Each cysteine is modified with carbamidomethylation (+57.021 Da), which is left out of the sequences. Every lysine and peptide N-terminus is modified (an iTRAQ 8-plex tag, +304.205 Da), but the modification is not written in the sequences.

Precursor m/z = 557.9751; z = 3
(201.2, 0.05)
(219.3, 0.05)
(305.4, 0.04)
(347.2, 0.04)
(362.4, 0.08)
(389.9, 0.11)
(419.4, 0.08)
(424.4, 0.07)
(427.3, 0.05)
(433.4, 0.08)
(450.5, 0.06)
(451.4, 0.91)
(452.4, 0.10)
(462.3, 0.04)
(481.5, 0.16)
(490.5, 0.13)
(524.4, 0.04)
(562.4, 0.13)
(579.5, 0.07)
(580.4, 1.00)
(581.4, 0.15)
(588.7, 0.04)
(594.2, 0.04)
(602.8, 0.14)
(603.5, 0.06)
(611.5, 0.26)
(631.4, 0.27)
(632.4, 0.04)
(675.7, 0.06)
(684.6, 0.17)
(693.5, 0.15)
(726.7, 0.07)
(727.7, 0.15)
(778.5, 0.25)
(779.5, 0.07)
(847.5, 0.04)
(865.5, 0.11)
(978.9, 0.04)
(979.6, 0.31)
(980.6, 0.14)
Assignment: GGPDFSNLEK
Confidence: 99%
Matched intensity: 81% | Bonds covered: 8 of 9
Fragment ions:
347.2: y3^2+
362.4: b1
389.9: b5^2+
419.4: b2
424.4: b6-H2O^2+
433.4: b6^2+ or y1-H2O
451.4: y1
452.4: y1 M+1
481.5: b7-H2O^2+
490.5: b7^2+
562.4: y2-H2O
580.4: y2
581.4: y2 M+1
603.5: a4
611.5: b9^2+
631.4: b4
632.4: b4 M+1
693.5: y3
778.5: b5
779.5: b5 M+1
847.5: b6-H2O
865.5: b6
979.6: b7
980.6: b7 M+1

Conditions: The biological material was derived from Rattus rattus. Protein cleavage by trypsin. Setup: LTQ Orbitrap Velos, CID. MS2 resolution: low (0.5 m/z tolerance).